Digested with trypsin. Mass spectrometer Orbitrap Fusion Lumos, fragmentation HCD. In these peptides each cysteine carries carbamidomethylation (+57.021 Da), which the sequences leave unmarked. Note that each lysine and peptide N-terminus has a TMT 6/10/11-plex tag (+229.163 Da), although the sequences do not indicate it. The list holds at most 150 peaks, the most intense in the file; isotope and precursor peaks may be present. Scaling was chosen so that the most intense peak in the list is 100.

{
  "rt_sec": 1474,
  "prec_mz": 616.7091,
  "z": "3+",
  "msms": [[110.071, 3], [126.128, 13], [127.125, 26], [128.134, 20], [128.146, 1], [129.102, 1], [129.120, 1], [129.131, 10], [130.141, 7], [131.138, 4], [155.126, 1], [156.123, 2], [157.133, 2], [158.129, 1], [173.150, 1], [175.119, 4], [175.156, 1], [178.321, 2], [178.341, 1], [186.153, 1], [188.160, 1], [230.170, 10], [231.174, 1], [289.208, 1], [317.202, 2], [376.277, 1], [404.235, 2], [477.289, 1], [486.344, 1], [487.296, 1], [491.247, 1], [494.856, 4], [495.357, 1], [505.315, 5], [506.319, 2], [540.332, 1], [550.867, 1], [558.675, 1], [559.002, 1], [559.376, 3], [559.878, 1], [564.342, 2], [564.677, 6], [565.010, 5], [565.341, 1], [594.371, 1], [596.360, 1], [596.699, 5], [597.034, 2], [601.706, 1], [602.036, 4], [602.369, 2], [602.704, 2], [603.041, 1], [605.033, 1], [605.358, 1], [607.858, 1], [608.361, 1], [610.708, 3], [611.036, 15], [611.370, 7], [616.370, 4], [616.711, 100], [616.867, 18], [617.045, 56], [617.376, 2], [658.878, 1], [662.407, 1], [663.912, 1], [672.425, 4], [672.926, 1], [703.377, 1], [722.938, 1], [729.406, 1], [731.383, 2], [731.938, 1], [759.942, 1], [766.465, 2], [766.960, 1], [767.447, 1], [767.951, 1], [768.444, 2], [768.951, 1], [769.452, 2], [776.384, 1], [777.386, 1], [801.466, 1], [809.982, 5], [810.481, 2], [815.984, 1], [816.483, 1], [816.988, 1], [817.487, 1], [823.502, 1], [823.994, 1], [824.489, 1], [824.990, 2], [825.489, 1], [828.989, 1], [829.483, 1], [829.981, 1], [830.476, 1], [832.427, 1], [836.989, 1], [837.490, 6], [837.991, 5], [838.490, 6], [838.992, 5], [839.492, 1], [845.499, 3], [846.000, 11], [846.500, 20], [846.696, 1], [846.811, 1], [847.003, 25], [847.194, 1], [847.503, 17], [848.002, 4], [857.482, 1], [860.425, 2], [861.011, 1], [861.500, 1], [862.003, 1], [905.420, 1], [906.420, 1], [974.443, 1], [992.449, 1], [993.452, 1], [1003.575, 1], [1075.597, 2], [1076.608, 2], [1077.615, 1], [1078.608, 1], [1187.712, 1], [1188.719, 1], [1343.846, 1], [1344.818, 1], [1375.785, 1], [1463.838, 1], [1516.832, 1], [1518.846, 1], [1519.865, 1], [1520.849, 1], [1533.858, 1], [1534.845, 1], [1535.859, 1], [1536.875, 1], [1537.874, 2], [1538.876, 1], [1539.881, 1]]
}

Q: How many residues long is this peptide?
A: Length: 10 residues.

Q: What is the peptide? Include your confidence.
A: SSTPEEVKKR
How sure: firm, 99%
Other possibilities: none found

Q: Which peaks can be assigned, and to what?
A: 616.711: precursor^3; 617.045: precursor^3 M+1; 127.125: tag reporter; 128.134: tag reporter; 611.036: precursor-NH3^3; 126.128: tag reporter; 129.131: tag reporter; 230.170: cleaved tag; 611.370: precursor-NH3^3 M+1; 130.141: tag reporter; 131.138: tag reporter; 494.856: y4^2; 672.425: y7^2; 175.119: y1; 559.376: y5^2; 610.708: precursor-H2O^3; 617.376: precursor^3 M+2; 731.383: b5; 860.425: b6; 766.465: y9^2; 317.202: b1; 404.235: b2; 495.357: y4^2 M+1; 477.289: a3; 559.878: y5^2 M+1; 289.208: a1; 1343.846: y7; 672.926: y7^2 M+1; 766.960: y9^2 M+1; 663.912: y7-NH3^2; 486.344: y4-NH3^2; 832.427: a6; 658.878: b8^2; 550.867: y5-NH3^2; 828.989: b9-NH3^2; 231.174: cleaved tag M+1

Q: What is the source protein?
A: Cofilin-1 (CFL1, P23528), residues 23 to 32.

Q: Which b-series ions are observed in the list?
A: b1, b2, b5, b6 and b8.

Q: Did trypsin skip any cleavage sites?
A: 2, on the C-terminal side of K8 and K9.

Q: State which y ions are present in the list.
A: y1, y4, y5, y7 and y9.